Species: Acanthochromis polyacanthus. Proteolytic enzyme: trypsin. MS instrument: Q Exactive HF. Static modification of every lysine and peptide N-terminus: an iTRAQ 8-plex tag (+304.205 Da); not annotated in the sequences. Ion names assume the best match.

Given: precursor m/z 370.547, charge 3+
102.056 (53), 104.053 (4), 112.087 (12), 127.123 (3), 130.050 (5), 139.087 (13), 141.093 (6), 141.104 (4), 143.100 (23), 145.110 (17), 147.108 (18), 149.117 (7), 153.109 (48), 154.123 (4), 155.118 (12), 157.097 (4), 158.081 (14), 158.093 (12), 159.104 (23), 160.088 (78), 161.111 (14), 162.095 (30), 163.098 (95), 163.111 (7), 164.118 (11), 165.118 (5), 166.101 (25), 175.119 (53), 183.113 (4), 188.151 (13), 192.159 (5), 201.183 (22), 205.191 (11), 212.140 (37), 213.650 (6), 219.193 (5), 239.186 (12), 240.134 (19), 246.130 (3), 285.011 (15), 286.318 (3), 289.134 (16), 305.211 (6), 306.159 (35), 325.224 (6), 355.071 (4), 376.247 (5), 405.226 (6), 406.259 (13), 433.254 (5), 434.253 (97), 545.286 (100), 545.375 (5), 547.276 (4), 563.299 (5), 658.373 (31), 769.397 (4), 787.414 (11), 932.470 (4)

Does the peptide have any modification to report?
The answer is no.

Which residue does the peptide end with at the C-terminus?
Arginine [R].

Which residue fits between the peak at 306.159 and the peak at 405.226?
That is a gap of 99.067, so it matches valine (V) (residue mass 99.068).

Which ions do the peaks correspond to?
{"102.056": "imm(E)", "104.053": "imm(M)", "112.087": "imm(R-NH3)", "158.093": "y1-NH3", "175.119": "y1", "289.134": "y2-NH3", "305.211": "intact tag", "306.159": "y2", "405.226": "y3", "406.259": "a1", "434.253": "b1", "545.286": "y5-H2O", "563.299": "y5", "658.373": "y6-H2O"}

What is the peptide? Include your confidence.
1) ELGTVMR (prob. 95%)

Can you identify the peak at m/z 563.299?
That's y5 at m/z 563.299, in other words the last 5 residues (GTVMR), charge 1+.